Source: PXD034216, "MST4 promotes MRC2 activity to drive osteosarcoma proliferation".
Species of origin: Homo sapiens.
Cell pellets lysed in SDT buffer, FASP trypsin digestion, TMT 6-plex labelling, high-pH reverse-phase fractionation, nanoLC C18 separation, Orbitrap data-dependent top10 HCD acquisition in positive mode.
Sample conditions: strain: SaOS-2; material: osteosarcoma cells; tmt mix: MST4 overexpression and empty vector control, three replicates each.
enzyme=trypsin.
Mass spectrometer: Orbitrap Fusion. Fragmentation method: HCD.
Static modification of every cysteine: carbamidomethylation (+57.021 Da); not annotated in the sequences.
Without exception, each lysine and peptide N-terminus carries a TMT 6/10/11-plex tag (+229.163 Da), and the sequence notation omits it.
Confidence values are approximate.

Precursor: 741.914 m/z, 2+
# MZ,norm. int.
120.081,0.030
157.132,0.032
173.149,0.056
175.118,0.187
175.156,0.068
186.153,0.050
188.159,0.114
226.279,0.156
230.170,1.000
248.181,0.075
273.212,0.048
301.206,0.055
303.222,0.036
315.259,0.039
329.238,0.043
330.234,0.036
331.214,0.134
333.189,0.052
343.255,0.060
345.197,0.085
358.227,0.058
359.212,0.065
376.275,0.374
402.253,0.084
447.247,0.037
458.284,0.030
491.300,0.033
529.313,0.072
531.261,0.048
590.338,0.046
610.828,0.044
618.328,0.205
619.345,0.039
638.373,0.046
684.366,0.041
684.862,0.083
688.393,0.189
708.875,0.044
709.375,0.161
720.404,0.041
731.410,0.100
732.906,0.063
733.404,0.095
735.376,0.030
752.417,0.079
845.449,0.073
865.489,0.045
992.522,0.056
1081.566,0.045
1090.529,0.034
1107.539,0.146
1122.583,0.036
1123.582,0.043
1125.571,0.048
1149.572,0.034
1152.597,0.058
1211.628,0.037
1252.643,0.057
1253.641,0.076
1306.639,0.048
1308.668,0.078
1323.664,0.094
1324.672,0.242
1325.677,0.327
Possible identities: {"TASEINFDK": "99%"}
Calculated monoisotopic mass: 1481.8132 Da | Share of listed intensity explained: 46% | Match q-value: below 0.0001 | Protein: Mitogen-activated protein kinase kinase kinase kinase 5 (MAP4K5, Q9Y4K4) | Residues: 333-341 | Species: Homo sapiens
Peak identities:
Imm-F	120.08
tag ion	230.17
a1	303.22
b1	331.21
y1	376.28
b2	402.25
y2	491.30
b4	618.33
y3	638.37
b5	731.41
precursor-18^2	732.91
precursor-17^2	733.40
y4-17	735.38
y4	752.42
b6	845.45
y5	865.49
b7	992.52
y7	1081.57
b8-17	1090.53
b8	1107.54
y8	1152.60